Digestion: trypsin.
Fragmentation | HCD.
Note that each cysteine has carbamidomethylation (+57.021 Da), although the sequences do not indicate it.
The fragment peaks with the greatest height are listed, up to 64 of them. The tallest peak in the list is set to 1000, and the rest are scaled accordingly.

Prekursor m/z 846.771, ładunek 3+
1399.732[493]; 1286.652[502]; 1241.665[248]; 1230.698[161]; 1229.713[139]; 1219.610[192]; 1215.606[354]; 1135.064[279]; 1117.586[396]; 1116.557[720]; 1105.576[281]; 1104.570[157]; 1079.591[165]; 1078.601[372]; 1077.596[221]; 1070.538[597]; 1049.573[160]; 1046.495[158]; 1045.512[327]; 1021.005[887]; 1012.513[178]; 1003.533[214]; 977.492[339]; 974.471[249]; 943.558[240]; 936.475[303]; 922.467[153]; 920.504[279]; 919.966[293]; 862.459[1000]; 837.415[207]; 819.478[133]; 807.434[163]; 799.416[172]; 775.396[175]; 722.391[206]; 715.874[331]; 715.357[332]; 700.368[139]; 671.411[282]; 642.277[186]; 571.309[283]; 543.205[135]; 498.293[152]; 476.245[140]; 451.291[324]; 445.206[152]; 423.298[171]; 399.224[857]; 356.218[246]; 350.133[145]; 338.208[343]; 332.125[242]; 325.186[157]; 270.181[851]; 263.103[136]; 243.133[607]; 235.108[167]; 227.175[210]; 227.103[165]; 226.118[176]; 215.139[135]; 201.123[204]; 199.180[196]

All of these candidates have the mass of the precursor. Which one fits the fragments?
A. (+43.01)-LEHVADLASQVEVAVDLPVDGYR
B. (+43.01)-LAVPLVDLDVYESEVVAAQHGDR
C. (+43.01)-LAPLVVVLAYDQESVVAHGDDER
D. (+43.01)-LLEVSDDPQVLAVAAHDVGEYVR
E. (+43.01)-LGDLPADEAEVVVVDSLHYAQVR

D
The matched b and y ions number 1 for A, 2 for B, 1 for C, 18 for D and 2 for E.

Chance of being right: 99%
Matched peaks:
722.391  y6
837.415  y7 +D
974.471  y8 +H
1045.512  y9 +A
1116.557  y10 +A
1215.606  y11 +V
1286.652  y12 +A
1399.732  y13 +L
700.368  y13^2
862.459  y16^2 +PQV
919.966  y17^2 +D
977.492  y18^2 +D
1021.005  y19^2 +S
1070.538  y20^2 +V
1135.064  y21^2 +E
270.181  b2 +(+43.01)-LL
399.224  b3 +E
498.293  b4 +V
215.139  int(LE-28)
226.118  int(PQ)
243.133  int(LE)
325.186  int(PQV)
332.125  int(GEY-18)
350.133  int(GEY)